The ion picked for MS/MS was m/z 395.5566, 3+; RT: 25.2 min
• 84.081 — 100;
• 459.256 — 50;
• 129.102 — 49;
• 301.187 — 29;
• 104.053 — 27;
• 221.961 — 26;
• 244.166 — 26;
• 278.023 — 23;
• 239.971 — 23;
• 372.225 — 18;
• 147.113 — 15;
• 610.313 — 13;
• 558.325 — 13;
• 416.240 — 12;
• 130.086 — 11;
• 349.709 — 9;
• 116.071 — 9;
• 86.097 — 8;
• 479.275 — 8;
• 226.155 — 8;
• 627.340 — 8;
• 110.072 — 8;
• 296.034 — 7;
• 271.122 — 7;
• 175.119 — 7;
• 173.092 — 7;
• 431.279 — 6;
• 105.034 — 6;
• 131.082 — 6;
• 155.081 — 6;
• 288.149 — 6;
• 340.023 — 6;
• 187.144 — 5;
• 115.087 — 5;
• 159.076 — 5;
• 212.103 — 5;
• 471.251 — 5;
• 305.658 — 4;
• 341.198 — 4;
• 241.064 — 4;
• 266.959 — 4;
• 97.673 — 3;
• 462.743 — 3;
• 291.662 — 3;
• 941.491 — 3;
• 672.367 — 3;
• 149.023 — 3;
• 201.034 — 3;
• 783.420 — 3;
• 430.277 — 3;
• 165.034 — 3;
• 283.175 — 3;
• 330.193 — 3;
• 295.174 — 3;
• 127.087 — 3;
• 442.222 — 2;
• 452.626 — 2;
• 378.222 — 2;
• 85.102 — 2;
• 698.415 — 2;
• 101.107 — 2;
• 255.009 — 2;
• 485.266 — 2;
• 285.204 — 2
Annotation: immonium K-NH3 (84.08), immonium K (101.11), immonium M (104.05), y1-H2O (129.10), y1-NH3 (130.09), y1 (147.11), y2-H2O (226.16), y2 (244.17), b2-NH3 (271.12), y3-H2O (283.18), b2 (288.15), y3 (301.19), b5-NH3^2 (305.66), y4 (372.23), b3 (416.24), y5 (459.26), b9-NH3^2 (462.74), b9^2 (471.25), y6 (558.33), b5-NH3 (610.31), b5 (627.34), y7 (672.37), b9 (941.49)
What it could be: {"MRKPNVSAGPK": "secure, 99%"}
PTMs: none
Calculated monoisotopic mass: 1183.6496 Da
Error: -1.3 ppm
Matched intensity: 63%
Cleavages seen: 9 of 10
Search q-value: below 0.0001

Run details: Organisms in this study: Leishmania tarentolae and Trypanosoma cruzi cruzi. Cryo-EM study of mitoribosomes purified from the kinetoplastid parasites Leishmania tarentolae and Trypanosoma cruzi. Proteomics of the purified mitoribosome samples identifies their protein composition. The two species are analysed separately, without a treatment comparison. The digesting enzyme was trypsin. The mass spectrometer was Q Exactive.